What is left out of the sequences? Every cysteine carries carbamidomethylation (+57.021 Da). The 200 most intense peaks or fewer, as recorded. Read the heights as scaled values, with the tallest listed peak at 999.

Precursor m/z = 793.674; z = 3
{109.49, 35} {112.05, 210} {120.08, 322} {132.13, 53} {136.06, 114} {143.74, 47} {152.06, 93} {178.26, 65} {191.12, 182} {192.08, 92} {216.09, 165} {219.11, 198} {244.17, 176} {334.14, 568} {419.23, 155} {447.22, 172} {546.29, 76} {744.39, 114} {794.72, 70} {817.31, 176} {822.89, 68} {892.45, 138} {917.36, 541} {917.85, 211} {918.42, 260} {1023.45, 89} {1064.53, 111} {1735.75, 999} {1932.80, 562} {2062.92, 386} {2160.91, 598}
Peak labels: 120.08 [F immonium] | 191.12 [a2] | 219.11 [b2] | 244.17 [y2] | 334.14 [b3] | 419.23 [a4] | 447.22 [b4] | 546.29 [b5] | 817.31 [y14++] | 917.36 [y16++] | 1023.45 [y18++] | 1735.75 [y16-H3PO4] | 1932.80 [y17] | 2062.92 [y19-H3PO4] | 2160.91 [y19]
Candidate: FADLVSLSREDSEDS[Phospho]EGSMPK (30%); FADLVSLSREDSEDSEGS[Phospho]MPK (25%); FADLVSLSREDS[Phospho]EDSEGSMPK (15%); FADLVSLS[Phospho]REDSEDSEGSMPK (15%)
Same sequence; the site is what is uncertain.
Measured neutral mass: 2378.000 Da

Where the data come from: The material is from Exaiptasia diaphana. Conditions of this sample: material: whole anemones; extract: TiO2 phosphopeptide enrichment after high pH fractionation. The proteins had been digested by trypsin. Multiply charged fragments may be listed at their singly charged m/z, since the data were charge-deconvoluted.